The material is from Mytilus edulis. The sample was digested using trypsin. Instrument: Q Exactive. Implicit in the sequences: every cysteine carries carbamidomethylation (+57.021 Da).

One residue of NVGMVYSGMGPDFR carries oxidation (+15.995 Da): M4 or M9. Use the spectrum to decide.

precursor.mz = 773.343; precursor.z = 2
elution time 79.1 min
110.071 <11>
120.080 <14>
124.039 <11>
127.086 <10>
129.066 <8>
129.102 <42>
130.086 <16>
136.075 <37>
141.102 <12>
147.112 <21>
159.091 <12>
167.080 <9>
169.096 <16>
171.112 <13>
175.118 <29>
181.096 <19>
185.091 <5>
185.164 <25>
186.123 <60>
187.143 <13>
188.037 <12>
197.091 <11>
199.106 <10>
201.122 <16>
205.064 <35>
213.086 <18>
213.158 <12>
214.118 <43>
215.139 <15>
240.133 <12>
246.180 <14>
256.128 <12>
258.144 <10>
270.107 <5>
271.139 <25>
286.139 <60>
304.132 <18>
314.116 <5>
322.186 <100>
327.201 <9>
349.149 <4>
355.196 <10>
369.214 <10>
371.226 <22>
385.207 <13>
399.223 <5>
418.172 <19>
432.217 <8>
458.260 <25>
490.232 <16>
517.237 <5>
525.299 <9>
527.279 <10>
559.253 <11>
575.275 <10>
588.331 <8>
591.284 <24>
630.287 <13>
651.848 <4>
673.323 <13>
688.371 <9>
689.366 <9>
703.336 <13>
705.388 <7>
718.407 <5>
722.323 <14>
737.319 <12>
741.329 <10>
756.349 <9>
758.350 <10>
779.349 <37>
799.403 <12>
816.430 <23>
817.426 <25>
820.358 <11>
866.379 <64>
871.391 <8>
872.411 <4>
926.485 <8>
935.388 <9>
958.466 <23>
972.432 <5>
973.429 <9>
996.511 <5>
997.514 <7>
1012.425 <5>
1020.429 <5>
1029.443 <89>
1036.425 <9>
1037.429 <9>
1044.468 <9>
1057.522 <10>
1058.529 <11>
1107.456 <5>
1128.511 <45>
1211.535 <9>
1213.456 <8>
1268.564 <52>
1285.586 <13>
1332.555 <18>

Modification site M4, peptide NVGM[Oxidation]VYSGMGPDFR. Placement on M4 fits y8 at 866.379, y9 at 1029.443 and y10 at 1128.511; placement on M9 does not.

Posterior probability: 0.99
Annotated peaks:
175.118,y1 +R
322.186,y2 +F
591.284,y5 +GPD
722.323,y6 +M
779.349,y7 +G
866.379,y8 +S
1029.443,y9 +Y
1128.511,y10 +V
1332.555,y12 +GM[Oxidation]
214.118,b2 +NV
271.139,b3 +G
418.172,b4 +M[Oxidation]
517.237,b5 +V
1012.425,b10
1268.564,y12-CH4SO
197.091,b2-NH3
703.336,b7-CH4SO
186.123,a2
270.107,internal GPD
304.132,internal VGM[Oxidation]
120.080,immonium F
136.075,immonium Y